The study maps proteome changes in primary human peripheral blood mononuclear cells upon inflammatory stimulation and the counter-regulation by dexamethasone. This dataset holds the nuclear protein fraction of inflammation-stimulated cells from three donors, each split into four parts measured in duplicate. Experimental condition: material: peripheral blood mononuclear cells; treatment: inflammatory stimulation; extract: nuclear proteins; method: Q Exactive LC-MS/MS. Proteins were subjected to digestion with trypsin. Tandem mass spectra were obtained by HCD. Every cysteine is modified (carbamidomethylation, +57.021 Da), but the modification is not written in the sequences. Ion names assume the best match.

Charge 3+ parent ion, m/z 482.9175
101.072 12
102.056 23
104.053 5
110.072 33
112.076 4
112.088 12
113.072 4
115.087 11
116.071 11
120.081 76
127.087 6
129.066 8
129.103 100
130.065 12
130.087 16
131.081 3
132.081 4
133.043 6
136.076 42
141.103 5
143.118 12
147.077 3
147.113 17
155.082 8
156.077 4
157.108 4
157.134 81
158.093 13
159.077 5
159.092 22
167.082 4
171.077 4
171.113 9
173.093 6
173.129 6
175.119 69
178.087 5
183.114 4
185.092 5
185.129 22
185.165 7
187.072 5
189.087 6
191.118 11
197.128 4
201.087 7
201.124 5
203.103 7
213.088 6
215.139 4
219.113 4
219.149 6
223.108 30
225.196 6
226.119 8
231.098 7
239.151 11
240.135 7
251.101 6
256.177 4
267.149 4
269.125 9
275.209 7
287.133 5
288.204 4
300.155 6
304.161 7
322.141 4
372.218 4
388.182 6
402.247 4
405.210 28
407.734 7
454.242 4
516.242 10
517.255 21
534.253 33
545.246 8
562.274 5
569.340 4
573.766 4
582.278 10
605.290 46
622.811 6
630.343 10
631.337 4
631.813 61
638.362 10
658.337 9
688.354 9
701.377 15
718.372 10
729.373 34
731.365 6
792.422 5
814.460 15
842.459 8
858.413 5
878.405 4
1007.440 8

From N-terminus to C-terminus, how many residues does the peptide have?
The peptide is 12 residues long.

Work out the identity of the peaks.
175.119: y1 +R
304.161: y2 +E
405.210: y3 +T
534.253: y4 +E
605.290: y5 +A
718.372: y6 +L
878.405: y7 +C
1007.440: y8 +E
582.278: y9²⁺ +R
631.813: y10²⁺ +V
688.354: y11²⁺ +L
185.129: b2 +AL
569.340: b5 +VRE
729.373: b6 +C
842.459: b7 +L
157.108: y1-H2O
158.093: y1-NH3
287.133: y2-NH3
388.182: y3-NH3
516.242: y4-H2O
573.766: y9-NH3²⁺
622.811: y10-H2O²⁺
157.134: a2
701.377: a6
814.460: a7
102.056: Imm-E
112.088: Imm-R-NH3
133.043: Imm-C(cam)

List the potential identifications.
ALVRECLAETER [99%]